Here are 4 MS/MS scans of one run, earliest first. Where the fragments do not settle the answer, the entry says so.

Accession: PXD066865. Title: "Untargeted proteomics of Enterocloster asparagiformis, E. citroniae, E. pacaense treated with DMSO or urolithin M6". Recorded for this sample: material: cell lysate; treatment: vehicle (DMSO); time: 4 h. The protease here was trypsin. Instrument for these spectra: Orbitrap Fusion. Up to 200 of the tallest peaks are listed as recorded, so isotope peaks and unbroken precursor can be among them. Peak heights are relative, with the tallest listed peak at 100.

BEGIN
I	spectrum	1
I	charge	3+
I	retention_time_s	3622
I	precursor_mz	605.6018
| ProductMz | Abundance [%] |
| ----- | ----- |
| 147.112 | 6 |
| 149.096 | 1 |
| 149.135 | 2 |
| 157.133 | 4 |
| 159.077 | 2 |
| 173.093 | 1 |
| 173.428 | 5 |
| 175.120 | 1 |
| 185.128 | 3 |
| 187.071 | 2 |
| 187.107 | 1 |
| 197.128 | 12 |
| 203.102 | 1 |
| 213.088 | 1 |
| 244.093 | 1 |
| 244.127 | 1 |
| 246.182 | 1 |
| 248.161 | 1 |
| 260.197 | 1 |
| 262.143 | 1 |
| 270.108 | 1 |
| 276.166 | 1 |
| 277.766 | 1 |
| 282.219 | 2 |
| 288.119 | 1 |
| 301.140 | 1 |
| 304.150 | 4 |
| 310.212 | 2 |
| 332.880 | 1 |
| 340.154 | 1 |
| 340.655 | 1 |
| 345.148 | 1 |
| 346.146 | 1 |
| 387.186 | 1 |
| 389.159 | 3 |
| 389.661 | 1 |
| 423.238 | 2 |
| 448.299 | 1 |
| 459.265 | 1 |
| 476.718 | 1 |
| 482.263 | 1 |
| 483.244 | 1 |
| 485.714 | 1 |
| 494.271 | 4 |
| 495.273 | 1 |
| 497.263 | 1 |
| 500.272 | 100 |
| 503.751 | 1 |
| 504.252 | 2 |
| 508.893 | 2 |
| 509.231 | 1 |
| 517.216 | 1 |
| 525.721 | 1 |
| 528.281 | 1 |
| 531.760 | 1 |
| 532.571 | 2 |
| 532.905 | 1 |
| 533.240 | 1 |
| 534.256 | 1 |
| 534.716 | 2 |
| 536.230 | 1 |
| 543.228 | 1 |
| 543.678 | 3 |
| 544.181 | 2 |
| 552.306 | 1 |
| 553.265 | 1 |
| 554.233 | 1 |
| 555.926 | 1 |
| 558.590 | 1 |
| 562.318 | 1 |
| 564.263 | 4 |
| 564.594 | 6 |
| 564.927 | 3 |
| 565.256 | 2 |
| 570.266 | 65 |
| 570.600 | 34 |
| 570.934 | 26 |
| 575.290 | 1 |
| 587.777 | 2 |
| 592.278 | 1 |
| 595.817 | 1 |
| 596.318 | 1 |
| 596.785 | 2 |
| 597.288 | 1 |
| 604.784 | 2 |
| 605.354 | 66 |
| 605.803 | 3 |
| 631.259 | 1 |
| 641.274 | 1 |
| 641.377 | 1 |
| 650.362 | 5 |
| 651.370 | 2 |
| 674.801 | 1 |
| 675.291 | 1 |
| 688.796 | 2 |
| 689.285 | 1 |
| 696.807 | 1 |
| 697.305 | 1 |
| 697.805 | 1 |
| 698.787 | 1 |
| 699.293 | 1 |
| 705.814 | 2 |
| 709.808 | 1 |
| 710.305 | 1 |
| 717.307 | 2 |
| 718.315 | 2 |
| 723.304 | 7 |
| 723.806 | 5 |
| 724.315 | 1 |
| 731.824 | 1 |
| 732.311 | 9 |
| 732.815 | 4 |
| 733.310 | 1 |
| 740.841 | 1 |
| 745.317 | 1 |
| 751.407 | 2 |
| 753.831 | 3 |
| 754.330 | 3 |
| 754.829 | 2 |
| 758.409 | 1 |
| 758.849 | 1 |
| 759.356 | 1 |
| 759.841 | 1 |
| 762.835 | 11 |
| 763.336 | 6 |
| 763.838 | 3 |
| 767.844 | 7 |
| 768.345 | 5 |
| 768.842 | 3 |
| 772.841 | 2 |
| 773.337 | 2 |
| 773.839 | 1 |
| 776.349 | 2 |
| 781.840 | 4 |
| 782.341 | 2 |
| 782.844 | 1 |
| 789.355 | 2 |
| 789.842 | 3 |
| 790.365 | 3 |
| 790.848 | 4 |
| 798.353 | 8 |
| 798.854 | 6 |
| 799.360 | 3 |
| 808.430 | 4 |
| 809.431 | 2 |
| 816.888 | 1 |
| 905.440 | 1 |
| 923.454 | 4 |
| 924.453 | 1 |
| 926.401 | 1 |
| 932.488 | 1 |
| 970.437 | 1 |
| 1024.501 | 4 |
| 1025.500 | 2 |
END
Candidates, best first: not identified
Observed mass: 1813.784 Da

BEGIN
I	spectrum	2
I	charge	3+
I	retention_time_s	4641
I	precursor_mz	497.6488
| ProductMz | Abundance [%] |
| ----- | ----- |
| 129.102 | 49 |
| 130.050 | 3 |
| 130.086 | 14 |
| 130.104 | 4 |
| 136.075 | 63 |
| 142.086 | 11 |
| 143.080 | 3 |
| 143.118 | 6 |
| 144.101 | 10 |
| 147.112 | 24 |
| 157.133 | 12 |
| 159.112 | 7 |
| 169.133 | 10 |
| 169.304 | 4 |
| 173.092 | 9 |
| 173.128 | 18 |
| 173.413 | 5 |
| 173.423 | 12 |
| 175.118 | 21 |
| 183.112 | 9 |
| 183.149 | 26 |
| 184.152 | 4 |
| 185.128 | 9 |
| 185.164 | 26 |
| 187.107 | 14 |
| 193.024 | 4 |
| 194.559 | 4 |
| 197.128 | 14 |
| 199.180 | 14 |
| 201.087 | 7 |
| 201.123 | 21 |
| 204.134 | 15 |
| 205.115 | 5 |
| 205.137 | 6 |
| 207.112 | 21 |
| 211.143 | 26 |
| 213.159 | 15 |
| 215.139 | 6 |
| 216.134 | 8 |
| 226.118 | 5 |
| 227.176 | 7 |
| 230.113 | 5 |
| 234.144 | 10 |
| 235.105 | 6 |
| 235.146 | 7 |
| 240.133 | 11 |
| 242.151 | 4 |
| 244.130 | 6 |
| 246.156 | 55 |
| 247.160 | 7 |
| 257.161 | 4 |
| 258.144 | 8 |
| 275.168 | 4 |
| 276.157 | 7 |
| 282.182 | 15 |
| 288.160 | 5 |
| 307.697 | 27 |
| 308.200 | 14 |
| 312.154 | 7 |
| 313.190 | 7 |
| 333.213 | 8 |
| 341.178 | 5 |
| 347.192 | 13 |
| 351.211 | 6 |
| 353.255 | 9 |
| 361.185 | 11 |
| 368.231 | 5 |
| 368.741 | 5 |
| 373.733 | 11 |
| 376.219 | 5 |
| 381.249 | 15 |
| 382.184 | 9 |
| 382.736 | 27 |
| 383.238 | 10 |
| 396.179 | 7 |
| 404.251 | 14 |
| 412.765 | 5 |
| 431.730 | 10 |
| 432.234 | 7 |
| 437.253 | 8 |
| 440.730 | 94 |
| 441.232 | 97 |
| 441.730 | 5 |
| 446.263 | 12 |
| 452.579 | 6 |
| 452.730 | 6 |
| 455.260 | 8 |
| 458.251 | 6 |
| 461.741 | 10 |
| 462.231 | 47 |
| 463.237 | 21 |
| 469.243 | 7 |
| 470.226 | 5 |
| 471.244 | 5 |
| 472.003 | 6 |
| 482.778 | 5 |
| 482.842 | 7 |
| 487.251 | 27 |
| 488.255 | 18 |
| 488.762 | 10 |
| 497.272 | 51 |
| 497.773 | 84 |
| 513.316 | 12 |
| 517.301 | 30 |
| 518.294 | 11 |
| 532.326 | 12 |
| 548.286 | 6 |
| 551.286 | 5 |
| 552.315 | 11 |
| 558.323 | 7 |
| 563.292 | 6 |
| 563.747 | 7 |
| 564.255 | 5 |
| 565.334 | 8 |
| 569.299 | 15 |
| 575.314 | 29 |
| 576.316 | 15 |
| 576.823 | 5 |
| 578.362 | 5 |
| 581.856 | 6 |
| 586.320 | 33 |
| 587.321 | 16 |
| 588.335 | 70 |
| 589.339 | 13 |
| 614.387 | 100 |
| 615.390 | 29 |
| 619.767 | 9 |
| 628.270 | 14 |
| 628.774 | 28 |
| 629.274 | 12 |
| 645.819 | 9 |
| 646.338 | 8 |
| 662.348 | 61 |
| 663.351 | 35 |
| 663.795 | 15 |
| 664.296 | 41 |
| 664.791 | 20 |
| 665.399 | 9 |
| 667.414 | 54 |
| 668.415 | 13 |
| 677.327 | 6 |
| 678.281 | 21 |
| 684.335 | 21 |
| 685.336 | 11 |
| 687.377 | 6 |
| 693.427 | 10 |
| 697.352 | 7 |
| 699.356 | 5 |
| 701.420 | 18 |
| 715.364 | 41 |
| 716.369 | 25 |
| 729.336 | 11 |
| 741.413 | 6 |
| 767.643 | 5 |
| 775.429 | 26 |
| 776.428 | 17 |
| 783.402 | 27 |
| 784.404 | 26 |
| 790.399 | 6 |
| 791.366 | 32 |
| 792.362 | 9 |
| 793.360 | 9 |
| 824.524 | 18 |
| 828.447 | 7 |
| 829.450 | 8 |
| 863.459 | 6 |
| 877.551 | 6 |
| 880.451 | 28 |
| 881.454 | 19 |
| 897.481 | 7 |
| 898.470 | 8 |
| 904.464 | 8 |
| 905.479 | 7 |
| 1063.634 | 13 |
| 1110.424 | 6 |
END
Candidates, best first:
#1 VLSKPAAPLPIAVSK (high)
Mods: none; Error: +0.9 ppm; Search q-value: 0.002; Protein: Aspartate--tRNA(Asp/Asn) ligase (aspS, C0D600); Taxon: [Clostridium] asparagiforme; Observed mass: 1489.925 Da
Matched peaks: y1 +K 147.112 | y2 +S 234.144 | y3 +V 333.213 | y4 +A 404.251 | y6 +PI 614.387 | y6^2 307.697 | y8 +PL 824.524 | y8^2 412.765 | y11^2 +PAA 532.326 | b2 +VL 213.159 | b7 667.414 | b8^2 +P 382.736 | b9 +L 877.551 | y1-18 129.102 | y1-17 130.086 | y2-18 216.134 | b3-18 282.182 | b6-18 578.362 | b8-18^2 373.733 | a2 185.164 | y1-18 isotope 130.104 | y6^2 isotope 308.200 | b8^2 isotope 383.238 | y6 isotope 615.390 | b7 isotope 668.415

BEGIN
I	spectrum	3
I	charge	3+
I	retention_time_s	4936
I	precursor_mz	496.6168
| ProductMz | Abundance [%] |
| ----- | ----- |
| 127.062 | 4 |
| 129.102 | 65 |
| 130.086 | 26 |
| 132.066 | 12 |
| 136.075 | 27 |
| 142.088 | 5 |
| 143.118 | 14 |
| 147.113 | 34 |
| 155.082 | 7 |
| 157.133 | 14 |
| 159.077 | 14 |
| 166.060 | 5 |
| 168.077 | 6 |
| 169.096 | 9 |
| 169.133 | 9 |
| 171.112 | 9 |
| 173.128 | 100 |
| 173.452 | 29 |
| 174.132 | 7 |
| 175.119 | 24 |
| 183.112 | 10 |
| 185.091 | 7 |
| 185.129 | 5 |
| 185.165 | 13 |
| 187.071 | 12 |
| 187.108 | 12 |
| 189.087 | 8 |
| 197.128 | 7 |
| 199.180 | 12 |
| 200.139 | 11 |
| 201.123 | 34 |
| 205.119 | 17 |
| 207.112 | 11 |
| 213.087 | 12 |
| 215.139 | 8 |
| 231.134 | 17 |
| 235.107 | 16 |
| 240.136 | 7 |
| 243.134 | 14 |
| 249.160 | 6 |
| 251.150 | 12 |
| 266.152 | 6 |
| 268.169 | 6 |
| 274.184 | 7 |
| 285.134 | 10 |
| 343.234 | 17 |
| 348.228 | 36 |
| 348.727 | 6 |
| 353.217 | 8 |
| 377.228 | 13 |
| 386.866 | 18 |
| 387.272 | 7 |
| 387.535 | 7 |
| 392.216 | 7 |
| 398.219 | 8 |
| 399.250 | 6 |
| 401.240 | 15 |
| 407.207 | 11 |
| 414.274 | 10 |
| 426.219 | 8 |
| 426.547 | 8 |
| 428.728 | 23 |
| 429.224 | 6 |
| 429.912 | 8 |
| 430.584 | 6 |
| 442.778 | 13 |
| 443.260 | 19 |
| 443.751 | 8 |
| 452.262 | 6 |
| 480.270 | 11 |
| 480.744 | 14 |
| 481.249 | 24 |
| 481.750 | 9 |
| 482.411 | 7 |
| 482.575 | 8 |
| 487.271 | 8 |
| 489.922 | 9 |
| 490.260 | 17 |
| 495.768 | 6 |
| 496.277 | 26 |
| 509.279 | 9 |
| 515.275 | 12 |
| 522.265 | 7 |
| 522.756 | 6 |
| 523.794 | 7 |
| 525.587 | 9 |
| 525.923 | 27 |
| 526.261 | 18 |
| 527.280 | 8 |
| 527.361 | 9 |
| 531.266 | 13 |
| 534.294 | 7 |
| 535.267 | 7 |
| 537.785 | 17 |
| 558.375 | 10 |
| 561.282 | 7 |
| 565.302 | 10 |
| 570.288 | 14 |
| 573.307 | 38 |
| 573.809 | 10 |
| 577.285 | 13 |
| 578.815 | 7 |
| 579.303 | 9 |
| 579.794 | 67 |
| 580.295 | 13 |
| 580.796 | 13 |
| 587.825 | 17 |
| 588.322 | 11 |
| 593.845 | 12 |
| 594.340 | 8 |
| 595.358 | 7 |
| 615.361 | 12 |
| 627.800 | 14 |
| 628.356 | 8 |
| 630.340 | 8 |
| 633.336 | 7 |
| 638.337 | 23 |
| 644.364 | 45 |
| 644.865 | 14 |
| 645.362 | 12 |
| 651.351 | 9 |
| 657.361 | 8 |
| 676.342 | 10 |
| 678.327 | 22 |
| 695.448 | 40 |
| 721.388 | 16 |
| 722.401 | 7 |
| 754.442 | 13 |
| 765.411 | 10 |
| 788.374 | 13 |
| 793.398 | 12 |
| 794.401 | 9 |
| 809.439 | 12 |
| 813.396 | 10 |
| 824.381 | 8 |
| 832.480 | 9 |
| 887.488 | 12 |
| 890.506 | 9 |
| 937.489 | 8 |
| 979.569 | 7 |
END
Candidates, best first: unidentified
Observed mass: 1486.829 Da

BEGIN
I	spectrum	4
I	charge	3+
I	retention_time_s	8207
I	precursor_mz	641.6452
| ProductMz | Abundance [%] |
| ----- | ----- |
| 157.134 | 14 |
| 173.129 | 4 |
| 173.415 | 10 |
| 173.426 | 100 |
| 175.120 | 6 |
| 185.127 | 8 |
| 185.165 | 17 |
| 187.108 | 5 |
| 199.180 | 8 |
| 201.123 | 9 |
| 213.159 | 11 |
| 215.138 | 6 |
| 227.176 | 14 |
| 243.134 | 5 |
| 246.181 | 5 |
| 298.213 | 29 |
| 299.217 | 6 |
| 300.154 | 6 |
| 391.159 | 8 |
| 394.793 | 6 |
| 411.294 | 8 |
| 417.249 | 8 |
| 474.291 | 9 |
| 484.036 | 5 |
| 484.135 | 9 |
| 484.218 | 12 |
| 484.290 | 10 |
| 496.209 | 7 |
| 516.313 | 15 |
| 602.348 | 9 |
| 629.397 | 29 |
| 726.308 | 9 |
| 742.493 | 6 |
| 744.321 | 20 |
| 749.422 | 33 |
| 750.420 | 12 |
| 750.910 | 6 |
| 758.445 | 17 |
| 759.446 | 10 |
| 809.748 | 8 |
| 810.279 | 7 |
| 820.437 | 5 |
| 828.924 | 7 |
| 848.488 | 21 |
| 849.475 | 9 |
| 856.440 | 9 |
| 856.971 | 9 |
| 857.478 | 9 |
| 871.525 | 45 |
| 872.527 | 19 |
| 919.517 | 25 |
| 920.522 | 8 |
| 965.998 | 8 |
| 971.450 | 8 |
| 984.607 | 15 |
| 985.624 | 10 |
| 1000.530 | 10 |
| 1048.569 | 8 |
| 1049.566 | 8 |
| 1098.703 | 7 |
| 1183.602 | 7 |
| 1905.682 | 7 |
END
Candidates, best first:
#1 QVDGTQDMEAVFQDIVK (high)
Mods: none; Error: +2.4 ppm; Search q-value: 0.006; Protein: Adenylate kinase (adk, C0CVG6); Taxon: [Clostridium] asparagiforme; Observed mass: 1921.914 Da
Matched peaks: y2 +VK 246.181 | y4 +DI 474.291 | y5 +Q 602.348 | y6 +F 749.422 | y7 +V 848.488 | y8 +A 919.517 | y9 +E 1048.569 | b7 744.321 | b7-18 726.308 | y6 isotope 750.420 | y8 isotope 920.522 | y9 isotope 1049.566